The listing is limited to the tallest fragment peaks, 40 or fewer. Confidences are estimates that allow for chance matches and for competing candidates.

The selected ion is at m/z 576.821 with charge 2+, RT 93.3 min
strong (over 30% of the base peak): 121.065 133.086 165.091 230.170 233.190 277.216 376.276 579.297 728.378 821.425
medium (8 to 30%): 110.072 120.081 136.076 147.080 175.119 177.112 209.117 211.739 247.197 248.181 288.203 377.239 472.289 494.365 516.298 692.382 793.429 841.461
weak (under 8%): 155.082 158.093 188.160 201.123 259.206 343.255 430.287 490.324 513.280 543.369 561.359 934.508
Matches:
- [+229.1629]-FSDLELLS (prob. 0.98)
Calculated monoisotopic mass: 1151.6277 Da | Intensity explained: 30% | Bond coverage: 5 of 7 | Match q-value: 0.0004 | Protein: DUF3386 domain-containing protein (Synpcc7942_2583, Q31K06) | Measured neutral mass: 1151.627 Da | Residues whose order the peaks leave open: S2-D3, L7-S8
Explained peaks: 230.17 tag ion, 821.43 b5+, 579.30 b3+, 120.08 immonium F, 692.38 b4+, 793.43 a5+, 377.24 b1+, 201.12 y2-H2O+, 934.51 b6+

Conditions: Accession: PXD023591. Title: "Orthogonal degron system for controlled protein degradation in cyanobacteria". The biological source of the sample is Synechococcus elongatus PCC 7942 = FACHB-805. For digestion, trypsin was used.